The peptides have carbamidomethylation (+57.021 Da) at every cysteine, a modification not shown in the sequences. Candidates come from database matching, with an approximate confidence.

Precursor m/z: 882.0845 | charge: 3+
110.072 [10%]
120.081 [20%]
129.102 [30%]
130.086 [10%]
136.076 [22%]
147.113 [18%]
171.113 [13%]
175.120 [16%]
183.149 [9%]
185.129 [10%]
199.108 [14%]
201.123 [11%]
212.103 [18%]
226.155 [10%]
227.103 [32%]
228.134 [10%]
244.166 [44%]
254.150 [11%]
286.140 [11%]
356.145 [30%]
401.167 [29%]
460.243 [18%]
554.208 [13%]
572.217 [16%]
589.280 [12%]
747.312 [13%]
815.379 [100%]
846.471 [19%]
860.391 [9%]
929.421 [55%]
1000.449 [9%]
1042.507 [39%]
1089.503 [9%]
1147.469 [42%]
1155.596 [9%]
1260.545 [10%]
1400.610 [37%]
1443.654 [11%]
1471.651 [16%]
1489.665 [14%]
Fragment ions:
815.38,y7
929.42,y8
244.17,y2
1147.47,b10
1042.51,y9
1400.61,b13-H2O
227.10,internal PE
356.15,internal PEE
129.10,y1-H2O
401.17,b4
136.08,imm Y
147.11,y1
212.10,internal NP
460.24,y4
572.22,internal PEESE
1471.65,b14-H2O
199.11,internal PE-CO
1489.67,b14
171.11,b2
747.31,internal PN[Deamidated]HYYA
589.28,y5
286.14,b3
130.09,y1-NH3
226.16,y2-H2O
1260.55,b11
110.07,imm H
185.13,internal AL
228.13,internal LN
1155.60,y10
Peptide matches:
1. LGDDPN[Deamidated]HYYALGTALLNPEESEPK, 90%
Chemical formula: C117H174N28O42
Intensity explained: 83%
Backbone bonds with an ion: 13 of 23
Measured neutral mass: 2643.232 Da
Order not fixed by the main ion series: L1-G2, P5-A10, G12-A14, P18-E19, S21-E22

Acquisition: Species in the dataset: Spodoptera frugiperda and Trichoplusia ni. Conditions of this sample: strain: Sf21; material: cells; extract: tryptic peptides, high pH reversed-phase prefractionated; method: MaxQuant Andromeda peak list, HCD FTMS. Proteins were proteolysed with trypsin. Fragments with a clear isotope pattern were recalculated as singly charged ions.